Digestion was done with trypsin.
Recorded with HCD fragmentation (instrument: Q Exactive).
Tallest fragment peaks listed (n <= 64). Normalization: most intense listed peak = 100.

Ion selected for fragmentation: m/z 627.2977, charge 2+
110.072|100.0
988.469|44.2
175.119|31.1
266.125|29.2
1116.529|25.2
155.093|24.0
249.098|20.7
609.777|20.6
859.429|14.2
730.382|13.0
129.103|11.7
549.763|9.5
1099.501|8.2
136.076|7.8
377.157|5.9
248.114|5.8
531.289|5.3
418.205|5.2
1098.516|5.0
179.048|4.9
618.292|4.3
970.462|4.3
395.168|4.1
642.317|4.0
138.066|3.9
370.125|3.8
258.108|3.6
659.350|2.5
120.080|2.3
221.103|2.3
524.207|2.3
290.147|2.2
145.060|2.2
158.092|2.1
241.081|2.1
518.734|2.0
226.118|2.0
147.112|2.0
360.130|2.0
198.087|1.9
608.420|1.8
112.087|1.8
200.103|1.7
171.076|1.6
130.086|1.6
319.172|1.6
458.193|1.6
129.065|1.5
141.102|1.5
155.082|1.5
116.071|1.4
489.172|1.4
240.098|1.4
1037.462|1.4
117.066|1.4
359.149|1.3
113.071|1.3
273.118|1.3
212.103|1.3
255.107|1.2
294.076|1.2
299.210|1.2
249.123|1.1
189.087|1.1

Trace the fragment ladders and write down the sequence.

The precursor, m/z 627.2977 with charge state 2+, has neutral mass 1252.581 Da.

y-ion series, C-terminus onward, starting at 19.018 (water plus a proton):
y1 175.119: +156.101 = R
y2 290.147: +115.028 = D
y3 418.205: +128.058 = Q
y4 531.289: +113.084 = L/I
y5 659.350: +128.061 = Q
y6 730.382: +71.032 = A
y7 859.429: +129.047 = E
y8 988.469: +129.040 = E
y9 1116.529: +128.060 = Q
Remaining mass between the last y ion and MH+: 137.06 = H

In the b series, reading runs from the N-terminus and begins at a proton (1.007):
b2 266.125: +265.118 = a gap (could be H + Q, in either order)
b3 395.168: +129.043 = E
b4 524.207: +129.039 = E

HQEEAQLQDR matches; calculated mass 1252.580 Da. The mass differences alone cannot distinguish L from I.

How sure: very strong, 99%
Ion assignments: Imm-H = 110.072, y8 = 988.469, y1 = 175.119, b2 = 266.125, y9 = 1116.529, b2-NH3 = 249.098, y7 = 859.429, y6 = 730.382, y9-H2O++ = 549.763, y9-NH3 = 1099.501, b3-H2O = 377.157, b2-H2O = 248.114, y4 = 531.289, y3 = 418.205, y9-H2O = 1098.516, precursor-H2O++ = 618.292, y8-H2O = 970.462, b3 = 395.168, y5-NH3 = 642.317, internal-QE = 258.108, y5 = 659.350, b4 = 524.207, y2 = 290.147, y1-NH3 = 158.092, Imm-R-NH3 = 112.087, internal-AQ = 200.103, internal-QE-H2O = 240.098, y2-NH3 = 273.118